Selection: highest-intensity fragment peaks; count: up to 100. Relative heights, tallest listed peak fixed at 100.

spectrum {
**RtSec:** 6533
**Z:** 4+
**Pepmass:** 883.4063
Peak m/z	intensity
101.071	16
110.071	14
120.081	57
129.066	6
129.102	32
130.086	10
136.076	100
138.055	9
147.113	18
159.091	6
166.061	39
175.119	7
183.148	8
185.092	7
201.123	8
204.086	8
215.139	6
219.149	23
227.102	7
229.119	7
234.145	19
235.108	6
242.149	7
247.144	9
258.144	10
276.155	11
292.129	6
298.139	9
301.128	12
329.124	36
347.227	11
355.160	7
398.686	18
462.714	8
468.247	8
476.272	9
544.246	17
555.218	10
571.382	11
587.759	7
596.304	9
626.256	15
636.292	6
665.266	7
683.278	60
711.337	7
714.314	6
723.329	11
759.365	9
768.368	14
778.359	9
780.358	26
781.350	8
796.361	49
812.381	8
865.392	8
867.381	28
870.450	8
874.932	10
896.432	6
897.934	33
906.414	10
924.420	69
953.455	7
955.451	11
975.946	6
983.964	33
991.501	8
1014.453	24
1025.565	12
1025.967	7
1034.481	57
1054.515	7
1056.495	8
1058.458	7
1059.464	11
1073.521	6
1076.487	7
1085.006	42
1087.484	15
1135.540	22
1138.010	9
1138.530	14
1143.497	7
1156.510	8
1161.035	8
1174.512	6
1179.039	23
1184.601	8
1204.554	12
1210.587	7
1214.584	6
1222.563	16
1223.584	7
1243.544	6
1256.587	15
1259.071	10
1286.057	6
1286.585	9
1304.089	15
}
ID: [+27.9949]-HYPEAGIQYSSTTTGDGRPLDIEFSGSC[+57.0215]SLEK [55%] or another sequence or form [45%]
Fragment annotation: 101.071 [immonium Q], 110.071 [immonium H], 120.081 [immonium F], 129.066 [int. AG], 129.102 [y1-H2O], 130.086 [y1-NH3], 136.076 [immonium Y], 147.113 [y1], 166.061 [b1], 201.123 [int. SL], 227.102 [int. PE], 229.119 [int. LD], 235.108 [int. FS], 242.149 [int. IQ], 258.144 [y2-H2O], 276.155 [y2], 292.129 [int. QY], 298.139 [int. PEA], 301.128 [a2], 329.124 [b2], 355.160 [int. PEAG], 398.686 [b7++], 462.714 [b8++], 468.247 [int. PEAGI], 476.272 [y4], 544.246 [b9++], 555.218 [b4], 587.759 [b10++], 596.304 [int. PEAGIQ], 626.256 [b5], 636.292 [y5], 665.266 [b6-H2O], 683.278 [b6], 723.329 [y6], 768.368 [a7], 778.359 [b7-H2O], 780.358 [y7], 796.361 [b7], 867.381 [y8], 897.934 [y16++], 906.414 [b8-H2O], 924.420 [b8], 955.451 [y17++], 983.964 [y18++], 1014.453 [y9], 1025.967 [y19-NH3++], 1034.481 [y19++], 1076.487 [y20-NH3++], 1085.006 [y20++], 1087.484 [b9], 1135.540 [y21++], 1138.010 [b21++], 1143.497 [y10], 1156.510 [b10-H2O], 1174.512 [b10], 1179.039 [y22++], 1222.563 [y23++], 1243.544 [b11-H2O], 1256.587 [y11], 1259.071 [b23++], 1304.089 [y24++]

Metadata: Taxonomy: Mus musculus. Cleaved with trypsin.